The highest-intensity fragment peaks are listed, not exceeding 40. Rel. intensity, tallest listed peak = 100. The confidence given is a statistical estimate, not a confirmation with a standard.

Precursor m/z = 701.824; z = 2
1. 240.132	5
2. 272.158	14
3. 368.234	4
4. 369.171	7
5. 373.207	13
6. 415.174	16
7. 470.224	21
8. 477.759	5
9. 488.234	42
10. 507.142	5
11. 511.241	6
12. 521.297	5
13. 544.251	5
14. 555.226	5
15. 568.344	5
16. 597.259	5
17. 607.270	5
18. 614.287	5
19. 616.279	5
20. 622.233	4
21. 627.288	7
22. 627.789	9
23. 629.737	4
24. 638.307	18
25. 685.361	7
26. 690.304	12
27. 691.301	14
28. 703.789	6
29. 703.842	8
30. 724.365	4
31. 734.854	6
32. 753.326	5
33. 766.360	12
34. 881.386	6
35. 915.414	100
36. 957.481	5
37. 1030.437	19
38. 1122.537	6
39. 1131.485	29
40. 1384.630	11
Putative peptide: TGITDPQFQHQM
Est. probability: 0.99
PTMs: none
Termini: one end was not made by the enzyme
Identified fragments:
- 272.158: b3
- 373.207: b4
- 415.174: y3
- 470.224: b5-H2O
- 488.234: b5
- 627.288: b11 2+
- 627.789: b11 2+ M+1
- 638.307: int(PQFQH)
- 690.304: y5
- 766.360: int(PQFQHQ)
- 915.414: y7
- 1030.437: y8
- 1131.485: y9

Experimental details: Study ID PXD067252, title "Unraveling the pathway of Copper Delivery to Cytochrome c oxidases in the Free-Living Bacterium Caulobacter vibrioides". Taxonomy: Caulobacter vibrioides NA1000. Sample details: strain: NA1000; material: whole cells. Proteolytic enzyme: trypsin. The spectra were recorded on timsTOF Pro.